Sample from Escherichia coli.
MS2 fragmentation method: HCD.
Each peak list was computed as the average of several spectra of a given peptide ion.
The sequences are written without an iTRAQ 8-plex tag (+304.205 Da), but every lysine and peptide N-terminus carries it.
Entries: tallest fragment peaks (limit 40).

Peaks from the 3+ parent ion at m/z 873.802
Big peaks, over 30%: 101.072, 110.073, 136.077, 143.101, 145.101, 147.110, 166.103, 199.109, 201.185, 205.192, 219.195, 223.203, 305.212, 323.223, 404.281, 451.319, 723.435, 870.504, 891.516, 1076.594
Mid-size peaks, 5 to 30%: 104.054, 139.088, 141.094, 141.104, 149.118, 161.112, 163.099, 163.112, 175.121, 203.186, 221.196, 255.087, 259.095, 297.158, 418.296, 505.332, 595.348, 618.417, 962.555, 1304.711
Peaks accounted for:
101.072 imm. Q
104.054 imm. M
305.212 whole tag
404.281 b_1+
451.319 y_1+
505.332 b_2+
618.417 b_3+
723.435 y_4+
870.504 y_5+
891.516 b_6+
962.555 b_7+
1076.594 b_8+
1304.711 b_10+
Matches:
  VTLTGDANLDMNSLFGSQK: 99%
Mods: only the fixed ones; Calculated monoisotopic mass: 2618.3835 Da; Backbone bonds with an ion: 10 of 18; Order not shown by the fragments: T4-D6, L9-D10, M11-L14, G16-Q18